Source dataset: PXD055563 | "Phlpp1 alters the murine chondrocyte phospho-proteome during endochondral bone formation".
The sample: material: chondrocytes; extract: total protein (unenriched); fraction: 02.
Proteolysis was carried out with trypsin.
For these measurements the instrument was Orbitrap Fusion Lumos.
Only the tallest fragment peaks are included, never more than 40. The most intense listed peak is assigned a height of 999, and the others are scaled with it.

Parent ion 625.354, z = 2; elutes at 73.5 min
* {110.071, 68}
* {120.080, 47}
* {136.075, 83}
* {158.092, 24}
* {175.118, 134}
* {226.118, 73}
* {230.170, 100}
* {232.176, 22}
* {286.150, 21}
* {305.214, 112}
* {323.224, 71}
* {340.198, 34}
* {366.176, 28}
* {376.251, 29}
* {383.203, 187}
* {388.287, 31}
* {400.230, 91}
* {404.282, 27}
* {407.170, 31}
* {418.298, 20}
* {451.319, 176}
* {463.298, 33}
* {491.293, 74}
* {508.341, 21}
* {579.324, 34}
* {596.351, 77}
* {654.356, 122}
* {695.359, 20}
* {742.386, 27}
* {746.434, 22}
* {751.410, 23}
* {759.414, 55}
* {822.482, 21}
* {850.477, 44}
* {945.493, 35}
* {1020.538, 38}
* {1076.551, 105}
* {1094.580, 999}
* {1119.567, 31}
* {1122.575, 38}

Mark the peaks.
imm. Y = 136.075, y1-NH3 = 158.092, y1 = 175.118, y2-NH3 = 286.150, cleaved tag = 305.214, y3-NH3 = 383.203, y3 = 400.230, a1 = 463.298, b1 = 491.293, y5-NH3 = 579.324, y5 = 596.351, b2 = 654.356, y6-NH3 = 742.386, b3 = 751.410, y6 = 759.414, a4 = 822.482, b4 = 850.477

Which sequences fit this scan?
1) [TMTpro]-WYPVPQR [almost certain, 99%]

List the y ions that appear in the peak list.
y1, y3, y5 and y6.

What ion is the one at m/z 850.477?
The peak at m/z 850.477 is b4: the first 4 residues (WYPV), charge 1+.